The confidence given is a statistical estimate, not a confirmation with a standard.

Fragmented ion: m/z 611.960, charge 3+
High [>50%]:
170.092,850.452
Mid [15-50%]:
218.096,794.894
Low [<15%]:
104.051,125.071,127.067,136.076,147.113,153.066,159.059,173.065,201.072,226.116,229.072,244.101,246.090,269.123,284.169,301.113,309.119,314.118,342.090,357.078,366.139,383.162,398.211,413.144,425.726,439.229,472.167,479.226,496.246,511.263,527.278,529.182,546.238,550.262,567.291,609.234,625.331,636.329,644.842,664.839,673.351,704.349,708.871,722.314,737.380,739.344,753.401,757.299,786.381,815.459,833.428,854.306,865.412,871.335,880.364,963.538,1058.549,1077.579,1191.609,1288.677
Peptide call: NMN[Deamidated]GAGPNNLPQNINHK 0.99
Explained intensity: 66% | Bonds covered: 13 of 16 | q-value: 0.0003 | Measured neutral mass: 1832.858 Da
What each peak is: 850.452 -> y7; 218.096 -> a2; 794.894 -> y15^2; 246.090 -> b2; 644.842 -> y11^2; 425.726 -> y7^2; 398.211 -> y3; 673.351 -> y12^2; 833.428 -> y7-17; 963.538 -> y8; 871.335 -> b9; 737.380 -> y14^2; 104.051 -> imm. M; 786.381 -> y15-17^2; 284.169 -> y2; 1077.579 -> y9; 757.299 -> b8; 753.401 -> y6; 664.839 -> y12-17^2; 704.349 -> int. PQNINH; 854.306 -> b9-17; 708.871 -> y13^2; 567.291 -> int. PQNIN; 226.116 -> int. PQ; 636.329 -> y11-17^2; 147.113 -> y1; 1191.609 -> y10; 439.229 -> int. PNNL; 301.113 -> int. N[Deamidated]GAG; 1288.677 -> y11; 269.123 -> int. GPN

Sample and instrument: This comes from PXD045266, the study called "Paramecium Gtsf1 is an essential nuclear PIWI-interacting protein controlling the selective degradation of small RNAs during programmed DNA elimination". Sample species: Paramecium triaurelia. Experimental condition: strain: 51; material: whole cells; time: about 1.5 h before onset of autogamy; extract: anti-FLAG immunoprecipitation. Protease: trypsin. MS instrument: LTQ Orbitrap Elite.